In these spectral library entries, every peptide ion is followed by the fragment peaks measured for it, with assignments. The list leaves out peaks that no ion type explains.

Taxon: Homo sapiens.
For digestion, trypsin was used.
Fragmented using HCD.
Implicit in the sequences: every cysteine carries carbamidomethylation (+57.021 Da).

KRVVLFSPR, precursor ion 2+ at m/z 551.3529
112.09 | 8 R-NH3 immonium
158.09 | 13 y(1)-NH3+
175.12 | 32 y(1)+
255.15 | 45 y(2)-NH3+
268.18 | 27 b(2)-NH3+
272.17 | 13 y(2)+
285.20 | 23 b(2)+
342.18 | 9 y(3)-NH3+
487.31 | 28 y(8)++
506.28 | 17 y(4)+
542.35 | 18 parent-H2O++
542.84 | 100 parent-NH3++
596.43 | 10 b(5)+
602.33 | 16 y(5)-NH3+
619.36 | 18 y(5)+
715.51 | 8 a(6)+
718.43 | 35 y(6)+
743.50 | 12 b(6)+
802.54 | 7 a(7)+
812.52 | 27 b(7)-H2O+
817.50 | 76 y(7)+
830.53 | 17 b(7)+
956.57 | 12 y(8)-NH3+
Est. probability: 99%

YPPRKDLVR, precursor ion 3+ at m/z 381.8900
112.09 | 1 R-NH3 immonium
136.08 | 100 Y immonium
157.11 | 1 y(1)-H2O+
158.09 | 2 y(1)-NH3+
175.12 | 32 y(1)+
233.13 | 22 a(2)+
254.16 | 6 PR internal
261.12 | 6 b(2)+
274.19 | 3 y(2)+
351.21 | 1 PPR internal
387.27 | 27 y(3)+
442.28 | 4 y(7)++
497.28 | 10 PRKD internal
502.30 | 2 y(4)+
594.33 | 4 PPRKD internal
630.39 | 7 y(5)+
709.44 | 6 PRKDLV internal
Est. probability: 99%